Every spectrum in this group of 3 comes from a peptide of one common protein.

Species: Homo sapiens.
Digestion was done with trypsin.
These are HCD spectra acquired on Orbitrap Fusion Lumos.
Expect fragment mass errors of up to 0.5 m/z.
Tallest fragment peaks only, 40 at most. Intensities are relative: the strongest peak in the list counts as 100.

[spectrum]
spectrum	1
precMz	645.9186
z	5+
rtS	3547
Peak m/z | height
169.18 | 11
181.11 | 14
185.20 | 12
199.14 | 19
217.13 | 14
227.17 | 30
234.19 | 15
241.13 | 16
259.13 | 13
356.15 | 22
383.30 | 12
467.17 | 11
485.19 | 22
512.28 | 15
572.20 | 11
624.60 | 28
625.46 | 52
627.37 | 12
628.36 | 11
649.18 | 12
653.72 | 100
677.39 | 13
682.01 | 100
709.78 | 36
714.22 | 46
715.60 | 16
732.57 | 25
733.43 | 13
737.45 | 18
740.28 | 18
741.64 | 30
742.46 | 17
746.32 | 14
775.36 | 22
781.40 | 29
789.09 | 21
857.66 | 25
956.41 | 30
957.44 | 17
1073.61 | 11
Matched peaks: 234.19 is y2 +SK; 512.28 is y4 +FM; 627.37 is y5 +D; 740.28 is y6 +L; 956.41 is y8 +SE; 624.60 is y10²⁺ +YK; 732.57 is y12²⁺ +SE; 789.09 is y13²⁺ +L; 857.66 is y14²⁺ +H; 572.20 is y14³⁺; 682.01 is y17³⁺ +TTQ; 781.40 is y20³⁺ +PVT; 227.17 is b2-H2O; 356.15 is b3-H2O; 485.19 is b4-H2O; 217.13 is a2 or y2-NH3; 957.44 is y8 13C
Interpretation: EDEELLRPVTTTQHLSEYKSELDFMSK
Chance of being right: 99%
Runners-up: nothing close

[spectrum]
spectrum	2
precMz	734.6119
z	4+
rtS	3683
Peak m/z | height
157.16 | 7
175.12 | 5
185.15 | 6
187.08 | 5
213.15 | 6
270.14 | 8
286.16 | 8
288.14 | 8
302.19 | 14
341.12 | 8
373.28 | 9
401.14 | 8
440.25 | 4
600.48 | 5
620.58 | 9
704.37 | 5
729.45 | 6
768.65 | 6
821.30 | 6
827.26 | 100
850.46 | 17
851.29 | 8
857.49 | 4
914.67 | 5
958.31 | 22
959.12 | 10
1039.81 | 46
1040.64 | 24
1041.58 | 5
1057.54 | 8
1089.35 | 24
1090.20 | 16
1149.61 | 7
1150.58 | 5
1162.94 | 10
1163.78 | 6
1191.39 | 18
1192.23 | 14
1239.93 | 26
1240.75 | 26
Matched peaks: 175.12 is y1 +R; 288.14 is y2 +I; 401.14 is y3 +L; 600.48 is y5 +QA; 729.45 is y6 +E; 857.49 is y7 +K; 1149.61 is y9 +YE; 768.65 is y12²⁺ +EKE; 914.67 is y14²⁺ +EY; 958.31 is y15²⁺ +S; 1089.35 is y17²⁺ +VY; 1162.94 is y18²⁺ +F; 1191.39 is y19²⁺ +G; 1239.93 is y20²⁺ +P; 286.16 is b3 +VGE; 270.14 is y2-H2O; 440.25 is b5-H2O; 1039.81 is y16²⁺ or b18²⁺; 1150.58 is y9 13C
Interpretation: VGETAPGFVYSEYEKEYEKEQALIR
Chance of being right: 99%
Runners-up: nothing close

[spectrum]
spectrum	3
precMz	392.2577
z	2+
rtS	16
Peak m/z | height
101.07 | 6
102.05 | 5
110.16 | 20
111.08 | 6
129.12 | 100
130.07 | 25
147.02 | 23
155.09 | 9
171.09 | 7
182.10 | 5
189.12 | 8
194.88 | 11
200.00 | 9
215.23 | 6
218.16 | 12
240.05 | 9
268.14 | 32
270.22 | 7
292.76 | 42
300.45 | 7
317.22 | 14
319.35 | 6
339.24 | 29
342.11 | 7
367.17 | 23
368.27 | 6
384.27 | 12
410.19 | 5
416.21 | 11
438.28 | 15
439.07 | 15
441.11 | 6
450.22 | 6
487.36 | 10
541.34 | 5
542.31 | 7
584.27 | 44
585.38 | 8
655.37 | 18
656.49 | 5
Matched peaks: 147.02 is y1 +K; 218.16 is y2 +A; 317.22 is y3 +V; 416.21 is y4 +V; 487.36 is y5 +A; 584.27 is y6 +P; 292.76 is y6²⁺; 655.37 is y7 +A; 200.00 is b2 +KA; 129.12 is y1-H2O; 182.10 is b2-H2O; 450.22 is b5-NH3; 101.07 is a1; 585.38 is y6 13C; 656.49 is y7 13C
Interpretation: KAPAVVAK
Chance of being right: 99%
Runners-up: nothing close

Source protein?
Titin (TTN, Q8WZ42).